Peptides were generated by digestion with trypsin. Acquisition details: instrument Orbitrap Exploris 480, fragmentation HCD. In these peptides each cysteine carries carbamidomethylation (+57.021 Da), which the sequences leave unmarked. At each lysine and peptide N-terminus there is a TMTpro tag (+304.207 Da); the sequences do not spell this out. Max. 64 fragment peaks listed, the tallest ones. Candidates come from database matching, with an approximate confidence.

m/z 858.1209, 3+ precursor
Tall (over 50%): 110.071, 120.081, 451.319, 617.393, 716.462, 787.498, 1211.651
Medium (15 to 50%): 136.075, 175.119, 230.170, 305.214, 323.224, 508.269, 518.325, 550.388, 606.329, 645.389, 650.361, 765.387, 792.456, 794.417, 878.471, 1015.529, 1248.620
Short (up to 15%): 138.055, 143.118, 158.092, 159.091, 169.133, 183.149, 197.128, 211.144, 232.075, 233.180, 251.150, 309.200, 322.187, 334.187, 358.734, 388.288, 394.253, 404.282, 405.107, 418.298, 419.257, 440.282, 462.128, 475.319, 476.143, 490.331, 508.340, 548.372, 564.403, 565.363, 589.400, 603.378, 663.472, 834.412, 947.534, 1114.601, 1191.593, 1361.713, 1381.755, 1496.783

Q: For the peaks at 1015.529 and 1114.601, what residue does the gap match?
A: The peaks are 99.072 apart, matching valine (V) with residue mass 99.068.

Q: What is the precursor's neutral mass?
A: Result 2571.341 Da; calc: (m/z − 1.00728) × 3.

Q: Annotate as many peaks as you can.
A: 1211.651 (y10), 617.393 (b3), 716.462 (b4), 120.081 (immonium F), 110.071 (immonium H), 787.498 (b5), 878.471 (y7), 508.269 (y8++), 650.361 (y5), 1015.529 (y8), 518.325 (b2), 765.387 (y6), 175.119 (y1), 305.214 (tag ion), 606.329 (y10++), 1248.620 (b9), 419.257 (b1), 169.133 (PV-CO internal), 405.107 (CEN[Deamidated] internal), 947.534 (b6), 232.075 (AC internal), 211.144 (LP internal), 1191.593 (b8), 1381.755 (y12), 476.143 (ACEN[Deamidated] internal), 183.149 (LP-CO internal), 1114.601 (y9), 1361.713 (b10), 197.128 (PV internal), 251.150 (HL internal), 334.187 (PVH internal), 322.187 (y2), 589.400 (a3), 462.128 (CEN[Deamidated]G internal), 1496.783 (y13), 490.331 (a2), 158.092 (y1-NH3)

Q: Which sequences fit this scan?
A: {"NVVVACEN[Deamidated]GLPVHLDQSIFR": 0.98}

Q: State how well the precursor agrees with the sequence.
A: The theoretical value, m/z 858.1219, yields a relative error of -1.2 ppm.

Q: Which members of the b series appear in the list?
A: b1, b2, b3, b4, b5, b6, b8, b9 and b10.